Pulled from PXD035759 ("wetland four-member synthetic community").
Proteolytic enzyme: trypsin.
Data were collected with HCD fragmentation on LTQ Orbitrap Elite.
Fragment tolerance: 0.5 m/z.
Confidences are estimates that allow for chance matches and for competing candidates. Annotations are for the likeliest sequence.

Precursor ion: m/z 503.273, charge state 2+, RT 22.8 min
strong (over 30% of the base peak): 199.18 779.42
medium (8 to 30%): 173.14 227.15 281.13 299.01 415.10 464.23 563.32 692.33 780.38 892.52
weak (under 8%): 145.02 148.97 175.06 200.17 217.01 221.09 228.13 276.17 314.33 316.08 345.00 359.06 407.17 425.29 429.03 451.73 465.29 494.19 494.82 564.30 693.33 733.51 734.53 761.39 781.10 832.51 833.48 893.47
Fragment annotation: 175.06 = y1 | 199.18 = a2 | 227.15 = b2 | 276.17 = y2 | 314.33 = b3 | 407.17 = y3 | 425.29 = b4-18 | 464.23 = y4 | 465.29 = y4 isotope | 563.32 = y5 | 564.30 = y5 isotope | 692.33 = y6 | 693.33 = y6 isotope | 761.39 = y7-18 | 779.42 = y7 | 780.38 = y7 isotope | 892.52 = y8 | 893.47 = y8 isotope
Call: LLSEVGMTR 0.99
Mods: none
Elemental formula: C42H76N12O14S
Calculated monoisotopic mass: 1004.5325 Da
Bond coverage: 8 of 8
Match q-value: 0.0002
Order not fixed by the main ion series: none